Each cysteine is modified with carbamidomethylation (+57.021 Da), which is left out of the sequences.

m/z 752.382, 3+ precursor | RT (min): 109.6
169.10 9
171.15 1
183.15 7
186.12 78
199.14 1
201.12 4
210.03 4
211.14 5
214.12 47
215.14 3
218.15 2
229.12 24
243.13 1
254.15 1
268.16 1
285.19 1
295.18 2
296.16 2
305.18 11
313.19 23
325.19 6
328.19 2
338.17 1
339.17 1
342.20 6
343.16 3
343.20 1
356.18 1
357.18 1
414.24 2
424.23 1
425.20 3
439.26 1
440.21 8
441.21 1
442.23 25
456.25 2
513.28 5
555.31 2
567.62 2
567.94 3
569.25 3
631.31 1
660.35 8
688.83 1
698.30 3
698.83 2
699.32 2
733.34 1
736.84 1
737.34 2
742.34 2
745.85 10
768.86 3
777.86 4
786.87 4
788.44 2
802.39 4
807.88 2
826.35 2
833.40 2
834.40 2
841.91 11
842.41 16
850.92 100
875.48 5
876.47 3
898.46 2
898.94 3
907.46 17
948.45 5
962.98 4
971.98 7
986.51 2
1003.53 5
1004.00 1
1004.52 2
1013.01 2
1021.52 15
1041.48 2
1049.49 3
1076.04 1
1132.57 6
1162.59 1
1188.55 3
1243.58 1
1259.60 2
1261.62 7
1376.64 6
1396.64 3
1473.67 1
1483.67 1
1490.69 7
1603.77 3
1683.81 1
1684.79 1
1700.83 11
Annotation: 850.92 -> y15²⁺; 186.12 -> a2; 214.12 -> b2; 442.23 -> b4; 229.12 -> internal VE; 313.19 -> b3; 907.46 -> b16²⁺; 842.41 -> y15-NH3²⁺; 1021.52 -> y18²⁺; 305.18 -> y3; 841.91 -> y15-H2O²⁺; 1700.83 -> y15; 745.85 -> y13²⁺; 440.21 -> internal PLND; 660.35 -> y6; 971.98 -> y17²⁺; 1490.69 -> y13; 1261.62 -> y11; 183.15 -> internal IP-CO; 342.20 -> internal VEI; 1376.64 -> y12; 1132.57 -> y10; 325.19 -> internal PLN; 513.28 -> y5; 875.48 -> y8; 1003.53 -> y9; 211.14 -> internal IP; 201.12 -> y2-NH3; 802.39 -> y14²⁺; 962.98 -> y17-H2O²⁺; 569.25 -> internal PLNDE; 898.94 -> b16-NH3²⁺; 215.14 -> internal EI-CO; 698.30 -> internal PLNDEE; 1603.77 -> y14; 343.16 -> internal LND; 788.44 -> y7; 414.24 -> a4; 737.34 -> y13-NH3²⁺; 555.31 -> b5; 296.16 -> b3-NH3; 1013.01 -> y18-NH3²⁺; 295.18 -> b3-H2O; 218.15 -> y2; 328.19 -> internal VVE; 986.51 -> y9-NH3; 1473.67 -> y13-NH3; 424.23 -> y4-H2O; 199.14 -> internal VV; 631.31 -> y11²⁺; 171.15 -> internal VV-CO; 688.83 -> y12²⁺; 285.19 -> a3; 243.13 -> internal EI; 439.26 -> internal VEIP; 736.84 -> y13-H2O²⁺; 1683.81 -> y15-NH3
Assignment: NVVEIPLNDEEQSKFAHSAK
Confidence: firm, 99%
Calculated mass: 2254.1230 Da; Matched intensity: 86%; Bonds covered: 17 of 19; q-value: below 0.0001; Protein match: L-lactate dehydrogenase 1 (ldh1, P65255); Position in protein: 285-304; Order taken from the database: N1-V2, A19-K20

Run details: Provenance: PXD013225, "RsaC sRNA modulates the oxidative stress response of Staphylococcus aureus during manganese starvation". The biological material was derived from Staphylococcus aureus. Sample conditions: material: cytoplasmic proteins; method: label-free nanoLC-MS/MS. The peptides result from digestion with trypsin.